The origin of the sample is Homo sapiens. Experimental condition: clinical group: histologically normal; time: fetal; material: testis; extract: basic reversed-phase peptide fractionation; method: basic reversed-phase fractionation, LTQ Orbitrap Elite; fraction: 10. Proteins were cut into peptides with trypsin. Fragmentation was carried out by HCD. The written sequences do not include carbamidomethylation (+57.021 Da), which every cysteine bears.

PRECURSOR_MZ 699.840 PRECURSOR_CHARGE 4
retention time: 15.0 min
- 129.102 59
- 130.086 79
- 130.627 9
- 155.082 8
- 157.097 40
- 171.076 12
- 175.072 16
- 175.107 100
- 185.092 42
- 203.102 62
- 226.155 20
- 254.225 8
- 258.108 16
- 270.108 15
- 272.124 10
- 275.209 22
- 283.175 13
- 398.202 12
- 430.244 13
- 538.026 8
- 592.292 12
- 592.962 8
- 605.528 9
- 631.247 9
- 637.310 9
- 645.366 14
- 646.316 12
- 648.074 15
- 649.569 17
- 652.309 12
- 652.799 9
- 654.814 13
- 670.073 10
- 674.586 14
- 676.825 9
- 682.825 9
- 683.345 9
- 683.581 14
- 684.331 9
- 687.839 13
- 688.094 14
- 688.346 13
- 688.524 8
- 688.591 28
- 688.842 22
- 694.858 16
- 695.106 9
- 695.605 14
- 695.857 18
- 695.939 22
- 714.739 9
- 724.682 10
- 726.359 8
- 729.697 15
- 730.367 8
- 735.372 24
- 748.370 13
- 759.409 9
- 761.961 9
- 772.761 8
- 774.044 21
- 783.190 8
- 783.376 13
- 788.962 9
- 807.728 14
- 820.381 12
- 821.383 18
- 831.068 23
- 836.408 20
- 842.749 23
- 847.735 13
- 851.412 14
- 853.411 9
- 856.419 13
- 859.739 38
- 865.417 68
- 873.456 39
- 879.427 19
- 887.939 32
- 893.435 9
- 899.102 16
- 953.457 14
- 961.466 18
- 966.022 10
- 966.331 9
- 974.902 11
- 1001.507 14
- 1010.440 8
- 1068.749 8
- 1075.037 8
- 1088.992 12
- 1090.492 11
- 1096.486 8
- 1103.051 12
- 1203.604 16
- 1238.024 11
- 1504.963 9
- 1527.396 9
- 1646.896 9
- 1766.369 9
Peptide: TTSSTDGPKFPGDKSSTTQNNNQQKK
Estimated confidence: strong, 90%
Other candidates: -
Molecular formula: C114H186N36O46
Matched intensity: 44%
Protein match: CCR4-NOT transcription complex subunit 2 (CNOT2, Q9NZN8)
Residues: 308-333
Neutral mass: 2795.331 Da
Residues whose order the peaks leave open: S4-D6, G7-K9, P11-S16, N22-Q24
Peak identities: y2 = 275.209 | y5 = 645.366 | y6 = 759.409 | y7 = 873.456 | y8 = 1001.507 | y10 = 1203.604 | y16^2 = 887.939 | y16^3 = 592.292 | y17^2 = 961.466 | y20^3 = 735.372 | y23^3 = 836.408 | y24^3 = 865.417 | y25^3 = 899.102 | b2 = 203.102 | y1-18 = 129.102 | y1-17 = 130.086 | y7-17 = 856.419 | y11-17^2 = 637.310 | y16-17^2 = 879.427 | b2-18 = 185.092 | b3-18 = 272.124 | a2 = 175.107 | int DGP = 270.108 | int GPK = 283.175 | int DGPK = 398.202 | int GPKF = 430.244